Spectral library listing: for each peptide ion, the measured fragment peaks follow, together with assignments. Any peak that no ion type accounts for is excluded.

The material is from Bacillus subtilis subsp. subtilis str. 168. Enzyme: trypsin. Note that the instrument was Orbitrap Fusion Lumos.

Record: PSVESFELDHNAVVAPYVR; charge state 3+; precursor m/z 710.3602
  157.097=26% a2
  167.081=19% b2-H2O
  175.119=15% y1
  185.092=45% b2
  229.118=6% int VE
  266.150=25% b3-H2O
  284.160=19% b3
  413.203=24% b4
  517.277=7% y4-NH3
  534.303=52% y4
  563.312=21% y10^2
  571.262=16% b10^2
  605.341=50% y5
  628.283=35% b11^2
  654.796=5% b12-H2O^2
  663.802=67% b12^2
  677.367=14% y12^2
  704.357=17% precursor-H2O^3
  704.409=100% y6
  704.689=51% precursor-NH3^3
  713.336=41% b13^2
  741.888=11% y13^2
  762.869=16% b14^2
  776.345=5% b7
  798.389=14% b15^2
  803.477=39% y7
  815.423=19% y14^2
  858.939=62% y15^2
  874.515=40% y8
  914.453=17% y16-H2O^2
  923.459=53% y16^2
  964.487=13% y17-NH3^2
  972.994=67% y17^2
  988.557=41% y9
  1004.456=14% b9
  1007.504=8% y18-H2O^2
  1008.005=17% y18-NH3^2
  1016.510=86% y18^2
  1125.613=9% y10
  1240.640=13% y11
  1353.728=6% y12
Conf.: almost certain, 99%